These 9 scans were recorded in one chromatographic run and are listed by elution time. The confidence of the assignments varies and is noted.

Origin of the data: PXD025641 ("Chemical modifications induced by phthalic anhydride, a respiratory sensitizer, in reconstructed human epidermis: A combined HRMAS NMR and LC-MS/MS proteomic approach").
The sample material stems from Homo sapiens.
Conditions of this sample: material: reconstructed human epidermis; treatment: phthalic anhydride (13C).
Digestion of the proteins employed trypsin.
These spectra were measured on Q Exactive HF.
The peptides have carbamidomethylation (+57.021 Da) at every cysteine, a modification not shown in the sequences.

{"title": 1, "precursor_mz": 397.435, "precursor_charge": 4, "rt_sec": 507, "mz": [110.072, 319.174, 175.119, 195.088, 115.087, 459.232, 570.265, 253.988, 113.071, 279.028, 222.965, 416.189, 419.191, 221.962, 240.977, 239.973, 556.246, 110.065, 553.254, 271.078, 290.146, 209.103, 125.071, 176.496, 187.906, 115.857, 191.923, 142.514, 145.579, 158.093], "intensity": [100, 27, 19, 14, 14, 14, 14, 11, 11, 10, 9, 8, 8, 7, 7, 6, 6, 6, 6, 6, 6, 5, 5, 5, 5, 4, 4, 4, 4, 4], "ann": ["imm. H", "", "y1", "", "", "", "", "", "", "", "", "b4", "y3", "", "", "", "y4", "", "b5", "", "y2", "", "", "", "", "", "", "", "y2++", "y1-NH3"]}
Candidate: DGSRHPRSHHEDR selected as M+1 - good
Intensity explained: 46%

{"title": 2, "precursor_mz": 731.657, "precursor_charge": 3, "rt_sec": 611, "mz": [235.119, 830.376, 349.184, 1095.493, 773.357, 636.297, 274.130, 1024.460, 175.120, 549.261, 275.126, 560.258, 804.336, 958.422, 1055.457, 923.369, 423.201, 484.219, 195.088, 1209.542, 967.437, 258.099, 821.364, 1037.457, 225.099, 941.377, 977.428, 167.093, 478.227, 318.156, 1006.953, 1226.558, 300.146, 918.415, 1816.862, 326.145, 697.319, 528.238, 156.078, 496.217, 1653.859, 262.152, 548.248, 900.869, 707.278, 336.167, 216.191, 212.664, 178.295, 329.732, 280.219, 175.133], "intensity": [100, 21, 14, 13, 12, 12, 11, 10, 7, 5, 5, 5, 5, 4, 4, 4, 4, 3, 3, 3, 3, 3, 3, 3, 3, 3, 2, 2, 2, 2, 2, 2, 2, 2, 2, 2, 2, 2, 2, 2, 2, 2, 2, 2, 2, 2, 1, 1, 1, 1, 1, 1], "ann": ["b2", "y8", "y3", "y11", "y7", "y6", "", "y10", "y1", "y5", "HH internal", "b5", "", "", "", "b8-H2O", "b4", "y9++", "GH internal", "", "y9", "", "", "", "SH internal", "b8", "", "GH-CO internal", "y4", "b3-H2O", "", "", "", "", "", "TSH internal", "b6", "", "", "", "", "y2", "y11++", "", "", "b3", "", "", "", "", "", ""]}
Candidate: HPTSHHEDRAGHGHSAESSR selected as M+1 - good
Intensity explained: 78%

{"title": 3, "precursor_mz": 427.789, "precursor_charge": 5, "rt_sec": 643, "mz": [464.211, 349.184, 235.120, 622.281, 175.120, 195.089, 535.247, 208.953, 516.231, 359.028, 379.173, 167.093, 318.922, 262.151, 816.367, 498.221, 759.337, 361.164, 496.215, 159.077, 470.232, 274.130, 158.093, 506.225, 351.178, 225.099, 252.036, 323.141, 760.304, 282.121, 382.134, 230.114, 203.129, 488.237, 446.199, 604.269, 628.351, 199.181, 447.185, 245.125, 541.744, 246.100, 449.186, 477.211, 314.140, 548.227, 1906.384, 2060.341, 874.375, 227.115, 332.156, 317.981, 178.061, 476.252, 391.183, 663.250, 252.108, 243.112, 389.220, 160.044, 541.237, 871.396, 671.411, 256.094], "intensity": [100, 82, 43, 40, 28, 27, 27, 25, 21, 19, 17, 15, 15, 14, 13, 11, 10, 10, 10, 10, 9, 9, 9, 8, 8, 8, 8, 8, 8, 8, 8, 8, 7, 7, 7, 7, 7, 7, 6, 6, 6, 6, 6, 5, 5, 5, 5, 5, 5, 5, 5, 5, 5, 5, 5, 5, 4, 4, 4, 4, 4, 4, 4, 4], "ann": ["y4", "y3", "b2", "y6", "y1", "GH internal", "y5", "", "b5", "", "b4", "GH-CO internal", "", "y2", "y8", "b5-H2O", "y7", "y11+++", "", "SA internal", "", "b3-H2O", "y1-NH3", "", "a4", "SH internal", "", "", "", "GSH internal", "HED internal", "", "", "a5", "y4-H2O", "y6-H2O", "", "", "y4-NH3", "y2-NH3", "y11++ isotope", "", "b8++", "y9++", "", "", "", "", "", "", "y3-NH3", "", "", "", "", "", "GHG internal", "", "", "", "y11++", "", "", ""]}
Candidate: HPGSHHEDRAGHGHSADSSR selected as M+1 - good
Intensity explained: 72%

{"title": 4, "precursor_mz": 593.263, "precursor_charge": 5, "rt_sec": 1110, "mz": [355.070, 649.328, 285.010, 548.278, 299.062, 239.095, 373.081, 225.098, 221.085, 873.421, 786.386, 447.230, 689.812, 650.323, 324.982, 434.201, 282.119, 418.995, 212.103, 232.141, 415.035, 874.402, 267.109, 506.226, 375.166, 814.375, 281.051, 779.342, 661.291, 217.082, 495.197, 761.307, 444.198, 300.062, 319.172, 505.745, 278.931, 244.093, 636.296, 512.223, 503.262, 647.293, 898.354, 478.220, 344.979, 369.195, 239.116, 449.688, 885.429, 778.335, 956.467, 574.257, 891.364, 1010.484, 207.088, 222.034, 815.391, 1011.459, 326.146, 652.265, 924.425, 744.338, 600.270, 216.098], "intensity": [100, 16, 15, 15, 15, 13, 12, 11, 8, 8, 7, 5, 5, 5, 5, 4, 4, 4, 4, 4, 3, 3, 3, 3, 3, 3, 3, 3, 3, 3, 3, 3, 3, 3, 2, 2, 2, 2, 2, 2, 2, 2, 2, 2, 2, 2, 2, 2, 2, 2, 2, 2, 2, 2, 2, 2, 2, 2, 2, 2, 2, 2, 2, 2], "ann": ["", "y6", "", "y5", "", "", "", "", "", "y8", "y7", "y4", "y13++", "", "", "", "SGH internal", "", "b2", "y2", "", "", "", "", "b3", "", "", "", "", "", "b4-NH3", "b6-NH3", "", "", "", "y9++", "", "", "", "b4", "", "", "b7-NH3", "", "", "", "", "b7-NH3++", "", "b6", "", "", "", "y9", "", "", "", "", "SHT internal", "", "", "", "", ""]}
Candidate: [Delta:H(2)C(2)]-QGYHHEHSVDSSGHSGSHHSHTTSQGR - good
Intensity explained: 25%

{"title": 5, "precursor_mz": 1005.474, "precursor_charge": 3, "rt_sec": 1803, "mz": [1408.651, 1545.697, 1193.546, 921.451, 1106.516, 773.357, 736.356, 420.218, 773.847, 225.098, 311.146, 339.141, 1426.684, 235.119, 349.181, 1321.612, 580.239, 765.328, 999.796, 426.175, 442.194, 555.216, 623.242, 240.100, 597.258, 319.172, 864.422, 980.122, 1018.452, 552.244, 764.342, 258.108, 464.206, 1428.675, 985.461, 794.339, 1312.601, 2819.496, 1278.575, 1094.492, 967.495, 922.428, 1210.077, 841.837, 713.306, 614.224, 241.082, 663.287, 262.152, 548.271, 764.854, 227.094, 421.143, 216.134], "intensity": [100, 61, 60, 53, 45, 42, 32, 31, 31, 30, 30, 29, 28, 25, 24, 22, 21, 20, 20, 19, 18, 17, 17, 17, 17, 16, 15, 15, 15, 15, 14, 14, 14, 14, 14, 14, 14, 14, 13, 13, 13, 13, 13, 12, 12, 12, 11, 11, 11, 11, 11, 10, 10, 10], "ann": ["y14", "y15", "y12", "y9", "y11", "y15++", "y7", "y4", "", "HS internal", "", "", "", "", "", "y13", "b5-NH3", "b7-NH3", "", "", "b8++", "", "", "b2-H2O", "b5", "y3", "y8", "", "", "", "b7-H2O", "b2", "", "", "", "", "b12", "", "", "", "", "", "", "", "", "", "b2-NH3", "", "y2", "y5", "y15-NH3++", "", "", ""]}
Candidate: QETTHGQTINTTRHSQSGQGQSTQTGSR selected as M+1 - good
Intensity explained: 58%

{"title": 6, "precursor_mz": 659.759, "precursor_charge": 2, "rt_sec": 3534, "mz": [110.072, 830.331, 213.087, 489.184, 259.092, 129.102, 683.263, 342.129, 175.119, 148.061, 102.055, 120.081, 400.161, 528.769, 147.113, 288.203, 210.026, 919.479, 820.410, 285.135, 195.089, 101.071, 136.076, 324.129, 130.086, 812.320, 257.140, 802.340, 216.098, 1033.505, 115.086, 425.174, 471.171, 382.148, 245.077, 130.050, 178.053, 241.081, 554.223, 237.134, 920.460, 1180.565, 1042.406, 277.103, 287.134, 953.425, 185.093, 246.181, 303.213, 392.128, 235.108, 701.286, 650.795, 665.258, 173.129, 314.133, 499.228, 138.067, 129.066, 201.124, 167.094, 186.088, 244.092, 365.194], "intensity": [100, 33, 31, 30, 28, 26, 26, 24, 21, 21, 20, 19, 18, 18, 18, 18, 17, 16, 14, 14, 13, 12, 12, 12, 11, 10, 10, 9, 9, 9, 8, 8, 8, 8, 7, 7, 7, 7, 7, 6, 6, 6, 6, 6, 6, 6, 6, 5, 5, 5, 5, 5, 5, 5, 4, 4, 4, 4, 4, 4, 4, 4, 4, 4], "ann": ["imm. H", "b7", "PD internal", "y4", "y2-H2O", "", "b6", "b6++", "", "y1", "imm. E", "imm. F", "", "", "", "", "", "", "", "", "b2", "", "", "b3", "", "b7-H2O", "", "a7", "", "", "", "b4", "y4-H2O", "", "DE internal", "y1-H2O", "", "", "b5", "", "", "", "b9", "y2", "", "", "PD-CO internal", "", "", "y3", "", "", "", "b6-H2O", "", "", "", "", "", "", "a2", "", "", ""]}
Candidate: GHETEEFPDEE - firm
Intensity explained: 55%

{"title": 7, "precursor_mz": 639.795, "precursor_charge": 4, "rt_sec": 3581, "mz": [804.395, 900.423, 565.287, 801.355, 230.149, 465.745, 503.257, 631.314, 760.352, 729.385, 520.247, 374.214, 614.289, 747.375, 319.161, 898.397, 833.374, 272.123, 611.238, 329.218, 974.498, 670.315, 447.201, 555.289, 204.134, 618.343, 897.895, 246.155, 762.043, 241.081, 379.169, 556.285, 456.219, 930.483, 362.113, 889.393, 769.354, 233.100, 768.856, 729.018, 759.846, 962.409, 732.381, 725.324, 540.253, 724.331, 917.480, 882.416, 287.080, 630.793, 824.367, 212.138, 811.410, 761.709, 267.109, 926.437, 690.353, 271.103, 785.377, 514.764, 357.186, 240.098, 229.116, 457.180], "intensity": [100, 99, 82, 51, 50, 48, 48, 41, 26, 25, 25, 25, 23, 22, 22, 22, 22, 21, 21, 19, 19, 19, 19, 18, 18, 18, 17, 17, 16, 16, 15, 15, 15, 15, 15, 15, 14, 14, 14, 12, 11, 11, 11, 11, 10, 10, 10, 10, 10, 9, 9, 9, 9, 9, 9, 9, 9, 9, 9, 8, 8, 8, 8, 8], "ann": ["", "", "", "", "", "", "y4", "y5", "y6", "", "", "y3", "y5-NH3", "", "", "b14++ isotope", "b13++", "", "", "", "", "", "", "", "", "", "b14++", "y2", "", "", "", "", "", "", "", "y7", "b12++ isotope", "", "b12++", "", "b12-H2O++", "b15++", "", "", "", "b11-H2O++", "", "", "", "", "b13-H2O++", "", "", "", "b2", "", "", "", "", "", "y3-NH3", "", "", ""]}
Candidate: EHEEERREQELAEEEQEQAR selected as M+2 - good
Intensity explained: 25%

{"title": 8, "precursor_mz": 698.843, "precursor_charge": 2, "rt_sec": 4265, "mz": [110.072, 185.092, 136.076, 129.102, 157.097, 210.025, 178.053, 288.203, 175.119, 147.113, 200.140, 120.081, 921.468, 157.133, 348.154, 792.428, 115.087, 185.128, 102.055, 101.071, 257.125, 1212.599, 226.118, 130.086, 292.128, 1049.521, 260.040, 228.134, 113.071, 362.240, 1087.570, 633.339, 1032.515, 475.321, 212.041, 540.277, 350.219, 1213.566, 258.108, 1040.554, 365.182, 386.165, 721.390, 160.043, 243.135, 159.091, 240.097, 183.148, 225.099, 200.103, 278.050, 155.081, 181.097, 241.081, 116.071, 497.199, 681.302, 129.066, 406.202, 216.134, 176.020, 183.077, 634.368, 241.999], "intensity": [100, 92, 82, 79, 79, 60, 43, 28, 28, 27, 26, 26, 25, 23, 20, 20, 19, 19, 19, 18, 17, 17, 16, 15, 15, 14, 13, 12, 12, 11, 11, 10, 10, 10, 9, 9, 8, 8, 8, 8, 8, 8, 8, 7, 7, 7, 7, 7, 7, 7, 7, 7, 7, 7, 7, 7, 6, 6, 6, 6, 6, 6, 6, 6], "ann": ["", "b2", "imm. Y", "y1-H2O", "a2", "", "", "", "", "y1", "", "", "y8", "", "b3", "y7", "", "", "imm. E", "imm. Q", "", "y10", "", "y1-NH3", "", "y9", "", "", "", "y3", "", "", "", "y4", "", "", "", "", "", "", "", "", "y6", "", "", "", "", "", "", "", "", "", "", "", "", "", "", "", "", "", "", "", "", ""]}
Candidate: [Delta:H(2)C(2)]-SAYQEAMDISKK - fair

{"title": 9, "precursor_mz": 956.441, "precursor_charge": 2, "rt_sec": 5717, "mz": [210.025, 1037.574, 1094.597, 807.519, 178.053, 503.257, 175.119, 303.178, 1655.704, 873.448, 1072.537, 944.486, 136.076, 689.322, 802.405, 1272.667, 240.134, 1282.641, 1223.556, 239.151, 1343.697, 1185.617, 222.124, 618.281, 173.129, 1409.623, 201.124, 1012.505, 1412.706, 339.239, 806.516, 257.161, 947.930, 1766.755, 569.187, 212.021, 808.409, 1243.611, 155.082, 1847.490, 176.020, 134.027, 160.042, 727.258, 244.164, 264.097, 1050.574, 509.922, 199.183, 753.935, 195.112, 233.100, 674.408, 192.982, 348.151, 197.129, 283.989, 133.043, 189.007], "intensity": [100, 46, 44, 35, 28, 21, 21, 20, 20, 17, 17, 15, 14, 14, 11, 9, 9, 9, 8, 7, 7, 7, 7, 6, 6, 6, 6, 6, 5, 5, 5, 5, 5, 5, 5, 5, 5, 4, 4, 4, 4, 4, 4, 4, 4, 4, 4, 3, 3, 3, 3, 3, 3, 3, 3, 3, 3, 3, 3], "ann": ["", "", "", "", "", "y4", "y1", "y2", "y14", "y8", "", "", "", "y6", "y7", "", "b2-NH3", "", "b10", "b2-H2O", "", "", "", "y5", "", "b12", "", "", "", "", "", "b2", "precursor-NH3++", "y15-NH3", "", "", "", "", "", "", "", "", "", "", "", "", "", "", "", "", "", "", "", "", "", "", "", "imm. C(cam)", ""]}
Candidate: KQCKNVQDAIADAEQR with a potassium ion in place of a proton (+37.956 Da) (unlocalised) - good